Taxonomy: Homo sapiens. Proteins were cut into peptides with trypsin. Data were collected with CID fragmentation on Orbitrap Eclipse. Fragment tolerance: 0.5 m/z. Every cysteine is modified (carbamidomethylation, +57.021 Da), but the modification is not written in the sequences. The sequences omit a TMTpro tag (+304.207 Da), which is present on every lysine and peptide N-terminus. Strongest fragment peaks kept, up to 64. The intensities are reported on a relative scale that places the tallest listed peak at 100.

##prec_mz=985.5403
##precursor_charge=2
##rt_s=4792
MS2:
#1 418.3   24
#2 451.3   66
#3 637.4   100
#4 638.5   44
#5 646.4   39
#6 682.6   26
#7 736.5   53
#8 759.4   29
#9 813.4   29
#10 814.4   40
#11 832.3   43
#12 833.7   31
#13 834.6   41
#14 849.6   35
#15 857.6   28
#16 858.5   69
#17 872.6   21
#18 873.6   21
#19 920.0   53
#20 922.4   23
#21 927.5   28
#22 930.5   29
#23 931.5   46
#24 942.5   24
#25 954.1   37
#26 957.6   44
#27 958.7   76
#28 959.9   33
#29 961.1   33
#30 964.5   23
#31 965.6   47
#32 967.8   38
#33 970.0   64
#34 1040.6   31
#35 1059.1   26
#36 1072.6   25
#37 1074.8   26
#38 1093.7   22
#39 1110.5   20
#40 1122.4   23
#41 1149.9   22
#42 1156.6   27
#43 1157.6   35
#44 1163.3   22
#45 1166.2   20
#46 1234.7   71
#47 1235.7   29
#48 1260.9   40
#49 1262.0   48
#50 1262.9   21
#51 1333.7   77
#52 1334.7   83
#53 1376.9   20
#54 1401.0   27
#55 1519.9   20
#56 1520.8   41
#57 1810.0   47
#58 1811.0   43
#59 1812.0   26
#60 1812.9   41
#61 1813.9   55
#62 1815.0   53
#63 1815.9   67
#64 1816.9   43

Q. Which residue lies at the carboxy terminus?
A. Lysine, i.e. K.

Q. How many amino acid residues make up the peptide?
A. Length: 12 residues.

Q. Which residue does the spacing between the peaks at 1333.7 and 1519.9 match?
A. Subtraction gives 186.2, which matches the residue mass of tryptophan (W) (186.1).

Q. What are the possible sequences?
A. {"SAMGYGSYLVWK": "99%"}

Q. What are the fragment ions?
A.
y1 451.3
y2 637.4
y3 736.5
y4 849.6
y7 1156.6
y9 1376.9
b5 814.4
b9 1234.7
b10 1333.7
b11 1519.9
a7 930.5
y2 M+1 638.5
b9 M+1 1235.7

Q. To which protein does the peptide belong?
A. Translocator protein (TSPO, P30536), residues 58 to 69.